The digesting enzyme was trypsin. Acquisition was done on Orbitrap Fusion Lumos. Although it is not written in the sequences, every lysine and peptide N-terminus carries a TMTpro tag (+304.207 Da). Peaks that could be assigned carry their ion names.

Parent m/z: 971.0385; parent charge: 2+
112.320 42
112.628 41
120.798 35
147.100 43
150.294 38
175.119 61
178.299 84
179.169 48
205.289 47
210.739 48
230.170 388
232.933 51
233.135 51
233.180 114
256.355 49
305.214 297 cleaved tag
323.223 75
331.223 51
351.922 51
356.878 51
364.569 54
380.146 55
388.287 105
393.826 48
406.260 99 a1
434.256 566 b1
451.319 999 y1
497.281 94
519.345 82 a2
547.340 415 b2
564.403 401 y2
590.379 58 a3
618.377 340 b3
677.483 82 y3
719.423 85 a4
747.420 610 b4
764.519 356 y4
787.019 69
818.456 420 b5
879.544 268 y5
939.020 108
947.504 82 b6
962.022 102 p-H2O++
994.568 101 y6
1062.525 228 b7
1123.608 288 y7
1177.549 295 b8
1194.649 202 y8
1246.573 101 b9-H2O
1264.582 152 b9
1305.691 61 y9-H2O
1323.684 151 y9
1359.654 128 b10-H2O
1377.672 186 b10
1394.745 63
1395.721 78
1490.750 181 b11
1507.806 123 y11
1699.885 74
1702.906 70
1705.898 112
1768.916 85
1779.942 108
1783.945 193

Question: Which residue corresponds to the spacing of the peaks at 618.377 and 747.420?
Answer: The two peaks differ by 129.043; this matches glutamate (E), residue mass 129.043.

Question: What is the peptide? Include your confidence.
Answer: ELAEAQ(deam)DDSILK
Confidence in the match: confident, 99%

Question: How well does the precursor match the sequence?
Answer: +1.3 ppm, based on a calculated m/z of 971.0372.

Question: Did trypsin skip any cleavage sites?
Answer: Missed cleavages: none.

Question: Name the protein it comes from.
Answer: ATP synthase F(0) complex subunit e, mitochondrial (Atp5me, Q06185), residues 60 to 71.

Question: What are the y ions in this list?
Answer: y1, y2, y3, y4, y5, y6, y7, y8, y9 and y11.